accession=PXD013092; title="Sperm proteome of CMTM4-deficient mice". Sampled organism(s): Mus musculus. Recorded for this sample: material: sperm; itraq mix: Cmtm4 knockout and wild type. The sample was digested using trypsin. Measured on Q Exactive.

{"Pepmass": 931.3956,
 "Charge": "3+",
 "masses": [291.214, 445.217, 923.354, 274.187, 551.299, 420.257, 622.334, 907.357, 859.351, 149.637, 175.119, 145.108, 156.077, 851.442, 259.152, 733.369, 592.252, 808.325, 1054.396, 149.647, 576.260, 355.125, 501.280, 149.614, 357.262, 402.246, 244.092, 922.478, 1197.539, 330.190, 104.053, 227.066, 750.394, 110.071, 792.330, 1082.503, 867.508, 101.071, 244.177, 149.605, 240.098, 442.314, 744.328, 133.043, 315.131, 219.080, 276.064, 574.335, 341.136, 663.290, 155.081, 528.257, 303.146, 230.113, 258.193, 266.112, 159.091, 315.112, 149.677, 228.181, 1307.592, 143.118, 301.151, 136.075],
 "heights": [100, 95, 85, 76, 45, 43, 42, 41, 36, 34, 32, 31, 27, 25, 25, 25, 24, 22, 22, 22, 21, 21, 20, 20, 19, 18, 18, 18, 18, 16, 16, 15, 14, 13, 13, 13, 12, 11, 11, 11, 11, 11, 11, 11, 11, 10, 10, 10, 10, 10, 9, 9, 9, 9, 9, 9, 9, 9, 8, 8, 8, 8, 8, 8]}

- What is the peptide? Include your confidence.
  {"(itraq4)-NADMSEDM(ox)QQDAVDC(cam)ATQAMEK(itraq4)": 0.85, "(itraq4)-NADM(ox)SEDMQQDAVDC(cam)ATQAMEK(itraq4)": 0.10}
The fragments leave the site open.

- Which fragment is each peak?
  Q immonium = 101.071 | M immonium = 104.053 | C(cam) immonium = 133.043 | cleaved tag = 145.108 | internal MS = 219.080 | internal TQ = 230.113 | internal QD = 244.092 | b_1 = 259.152 | y_1-17 = 274.187 | internal DC(cam) = 276.064 | y_1 = 291.214 | internal ATQ = 301.151 | internal QDA = 315.131 | b_2 = 330.190 | y_2-18 = 402.246 | y_2 = 420.257 | b_3 = 445.217 | y_3 = 551.299 | b_4 = 576.260 | y_4 = 622.334 | b_5 = 663.290 | y_5-17 = 733.369 | y_5 = 750.394 | b_6 = 792.330 | y_6 = 851.442 | b_7 = 907.357 | y_7 = 922.478 | b_8 = 1054.396 | y_8 = 1082.503 | y_9 = 1197.539

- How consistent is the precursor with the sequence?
  Calc. m/z 931.3956, error 0.0 ppm.

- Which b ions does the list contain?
  b1, b2, b3, b4, b5, b6, b7 and b8.

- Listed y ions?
  y1, y2, y3, y4, y5, y6, y7, y8 and y9.

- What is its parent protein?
  Dynein light chain 2, cytoplasmic (Dynll2, Q9D0M5), residues 10 to 31.